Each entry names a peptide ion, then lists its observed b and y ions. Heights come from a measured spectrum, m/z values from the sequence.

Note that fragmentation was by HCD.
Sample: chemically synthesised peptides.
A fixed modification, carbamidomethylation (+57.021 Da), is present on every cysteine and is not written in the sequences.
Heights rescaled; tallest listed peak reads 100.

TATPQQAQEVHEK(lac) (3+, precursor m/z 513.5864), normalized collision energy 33
110.071	18	y1++
173.092	100	b2
274.140	18	b3
371.193	1	b4
421.206	3	y6++
456.725	4	y7++
499.251	5	b5
520.754	2	y8++
584.783	7	y9++
627.310	4	b6
633.310	92	y10++
683.833	35	y11++
713.346	35	y5
826.405	2	b8
841.405	27	y6
912.442	53	y7
955.448	2	b9
1040.501	36	y8
1168.559	11	y9
1265.612	4	y10

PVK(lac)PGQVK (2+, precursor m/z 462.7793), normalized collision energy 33
147.113	14	y1
197.128	17	b2
246.181	8	y2
247.652	1	b4++
276.163	3	b5++
340.192	1	b6++
364.719	5	y6++
374.240	4	y3
397.245	39	b3
431.261	11	y4
494.297	1	b4
528.314	100	y5
551.319	5	b5
679.377	10	b6
728.430	49	y6
778.446	2	b7
827.499	15	y7

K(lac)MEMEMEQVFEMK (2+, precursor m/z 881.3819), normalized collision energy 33
147.113	47	y1
278.153	41	y2
332.164	66	b2
461.206	100	b3
554.264	64	y4
653.333	29	y5
1301.557	21	y10
1430.600	32	y11

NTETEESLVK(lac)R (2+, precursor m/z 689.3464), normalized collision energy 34
175.119	36	y1
216.098	48	b2
345.140	11	b3
375.235	27	y2
446.188	2	b4
474.303	28	y3
517.280	21	y8++
587.388	17	y4
674.420	65	y5
803.462	77	y6
932.505	55	y7
1033.552	100	y8
1162.595	63	y9

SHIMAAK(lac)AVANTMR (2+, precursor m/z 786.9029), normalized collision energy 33
175.119	100	y1
225.098	45	b2
338.182	19	b3
762.393	9	y7
962.509	14	y8
1033.546	10	y9
1104.583	14	y10
1235.624	39	y11
1348.708	26	y12

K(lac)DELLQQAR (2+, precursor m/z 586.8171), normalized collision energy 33
175.119	29	y1
246.156	17	y2
316.150	61	b2
374.215	29	y3
445.193	73	b3
502.273	70	y4
558.277	15	b4
615.357	96	y5
671.361	3	b5
728.441	59	y6
857.484	98	y7
972.511	100	y8

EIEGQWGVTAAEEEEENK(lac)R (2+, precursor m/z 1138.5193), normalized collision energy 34
175.119	46	y1
489.278	10	y3
618.321	21	y4
747.363	14	y5
876.406	21	y6
1005.448	18	y7
1134.491	27	y8
1205.528	45	y9
1276.565	60	y10
1377.613	100	y11
1476.681	19	y12
1533.703	68	y13
1719.782	27	y14